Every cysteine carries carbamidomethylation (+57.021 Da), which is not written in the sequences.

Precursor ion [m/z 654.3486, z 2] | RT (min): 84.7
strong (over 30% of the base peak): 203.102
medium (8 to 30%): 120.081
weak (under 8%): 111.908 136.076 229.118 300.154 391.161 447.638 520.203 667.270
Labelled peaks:
203.10,y2 +PS
391.16,b4
520.20,b5 +E
667.27,b6 +F
120.08,immonium F
Sequence: FGGEEFVLLLPS (confidence 90%)
Calculated monoisotopic mass: 1306.6809 Da; Share of listed intensity explained: 85%; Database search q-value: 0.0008; Specificity: one end was not made by the enzyme

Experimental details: In terms of species, the sample is from Synechococcus elongatus PCC 7942 = FACHB-805. Sample conditions: strain: PCC 7942; material: isolated thylakoid membranes; genotype: wild type; medium: BG11; treatment: growth light (40 µmol photons m-2 s-1); time: 14 days. Proteolysis: trypsin. Spectra from Q Exactive.